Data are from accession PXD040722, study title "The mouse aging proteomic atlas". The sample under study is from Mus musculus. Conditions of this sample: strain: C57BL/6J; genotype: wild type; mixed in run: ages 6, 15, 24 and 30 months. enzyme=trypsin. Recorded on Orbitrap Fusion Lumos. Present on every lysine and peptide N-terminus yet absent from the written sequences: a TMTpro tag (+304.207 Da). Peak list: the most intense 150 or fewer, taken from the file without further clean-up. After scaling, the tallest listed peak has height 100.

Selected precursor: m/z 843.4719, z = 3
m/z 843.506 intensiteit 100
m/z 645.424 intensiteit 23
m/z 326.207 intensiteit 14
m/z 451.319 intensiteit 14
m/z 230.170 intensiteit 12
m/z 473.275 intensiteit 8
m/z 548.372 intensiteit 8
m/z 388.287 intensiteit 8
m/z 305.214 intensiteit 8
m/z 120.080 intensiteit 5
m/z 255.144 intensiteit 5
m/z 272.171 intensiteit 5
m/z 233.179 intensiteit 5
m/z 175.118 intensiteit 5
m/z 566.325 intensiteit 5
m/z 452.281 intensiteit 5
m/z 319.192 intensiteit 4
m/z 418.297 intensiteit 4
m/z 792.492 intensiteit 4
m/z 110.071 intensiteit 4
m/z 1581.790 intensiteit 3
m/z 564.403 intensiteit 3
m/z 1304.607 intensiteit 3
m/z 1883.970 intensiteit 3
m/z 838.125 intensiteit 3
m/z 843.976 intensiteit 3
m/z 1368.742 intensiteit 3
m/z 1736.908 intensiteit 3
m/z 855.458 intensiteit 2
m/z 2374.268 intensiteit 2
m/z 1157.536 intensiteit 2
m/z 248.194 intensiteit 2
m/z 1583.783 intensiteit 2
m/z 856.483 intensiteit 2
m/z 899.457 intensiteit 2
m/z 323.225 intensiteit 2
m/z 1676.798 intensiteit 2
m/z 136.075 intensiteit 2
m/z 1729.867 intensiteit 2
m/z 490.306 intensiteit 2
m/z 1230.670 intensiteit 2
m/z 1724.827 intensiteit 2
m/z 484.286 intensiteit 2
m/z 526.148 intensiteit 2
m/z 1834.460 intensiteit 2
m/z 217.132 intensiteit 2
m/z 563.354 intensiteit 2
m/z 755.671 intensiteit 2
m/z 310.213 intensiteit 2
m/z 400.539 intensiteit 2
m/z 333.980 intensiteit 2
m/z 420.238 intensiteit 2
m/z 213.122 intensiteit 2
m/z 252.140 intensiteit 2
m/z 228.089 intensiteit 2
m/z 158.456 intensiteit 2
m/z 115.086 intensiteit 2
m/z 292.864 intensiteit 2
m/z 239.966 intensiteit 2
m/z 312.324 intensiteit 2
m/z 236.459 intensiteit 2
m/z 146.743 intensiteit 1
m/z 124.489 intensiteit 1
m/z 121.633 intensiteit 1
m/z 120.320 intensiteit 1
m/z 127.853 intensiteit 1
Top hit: FNFGEEEFKFPPK
How sure: 99%
Molecular formula: C103[13C]21H181N19[15N]6O30 | Precursor mass error: +0.2 ppm | Matched intensity: 25% | Bond coverage: 9 of 12 | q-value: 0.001 | Species: Mus musculus
Peak annotations: [(120.080, "Imm-F"), (305.214, "intact tag"), (451.319, "y1"), (452.281, "b1"), (548.372, "y2"), (566.325, "b2"), (645.424, "y3"), (792.492, "y4"), (856.483, "int EFKF"), (899.457, "b5"), (1157.536, "b7"), (1304.607, "b8"), (1736.908, "b9"), (1883.970, "b10")]